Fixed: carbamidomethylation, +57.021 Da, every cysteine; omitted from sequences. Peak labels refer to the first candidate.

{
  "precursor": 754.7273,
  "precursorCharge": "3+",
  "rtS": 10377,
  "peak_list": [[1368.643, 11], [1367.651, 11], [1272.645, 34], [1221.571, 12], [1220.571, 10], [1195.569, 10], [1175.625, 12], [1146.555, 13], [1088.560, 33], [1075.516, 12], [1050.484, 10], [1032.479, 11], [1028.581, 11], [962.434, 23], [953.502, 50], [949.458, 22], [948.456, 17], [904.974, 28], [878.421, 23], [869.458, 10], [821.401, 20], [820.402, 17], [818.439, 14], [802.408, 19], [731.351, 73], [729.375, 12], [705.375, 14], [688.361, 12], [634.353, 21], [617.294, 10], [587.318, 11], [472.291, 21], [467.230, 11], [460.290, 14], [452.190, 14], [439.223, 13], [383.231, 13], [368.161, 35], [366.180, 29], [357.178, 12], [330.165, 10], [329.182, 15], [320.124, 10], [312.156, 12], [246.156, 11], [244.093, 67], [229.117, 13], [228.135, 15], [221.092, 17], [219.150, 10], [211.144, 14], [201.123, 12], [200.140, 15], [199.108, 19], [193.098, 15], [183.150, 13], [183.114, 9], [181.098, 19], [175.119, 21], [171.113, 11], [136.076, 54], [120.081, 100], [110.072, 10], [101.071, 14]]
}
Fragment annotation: 175.119 -> y1 +R; 731.351 -> y6; 366.180 -> y6^2; 878.421 -> y7 +F; 1088.560 -> y9 +PL; 1272.645 -> y11 +PS; 904.974 -> y16^2; 953.502 -> y17^2 +P; 244.093 -> b3 +GDA; 357.178 -> b4 +L; 329.182 -> a4; 634.353 -> internal-PPPTLQ; 101.071 -> Imm-Q; 120.081 -> Imm-F
Best match: GDALPPPTLQPSPLFPAVECR
Est. probability: 90%
Also possible: -
Chemical formula: C102H160N26O30S
Calculated mass: 2261.1514 Da
Error: +3.8 ppm
Bond coverage: 8 of 20
Source protein: RNA polymerase III subunit GL (POLR3GL, A0A8V1AHI5)
Protein positions: 25-45
Organism: Gallus gallus
Order not shown by the fragments: G1-A3, P6-Q10, P11-S12, P13-L14, P16-C20
Likely interfering peptide: GYFVQPTVFGDVQDNMTIAR/3 at m/z 753.37, with 221.092 -> b2; 246.156 -> y2; 368.161 -> b3; 460.290 -> y4; 467.230 -> b4; 705.375 -> y6; 820.402 -> y7; 948.456 -> y8

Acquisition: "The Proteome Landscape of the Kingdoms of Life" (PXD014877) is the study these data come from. Conditions of this sample: organism: Gallus gallus; fraction: high-pH fraction 7. Proteins were proteolysed with trypsin. Instrument and fragmentation method: Q Exactive, HCD.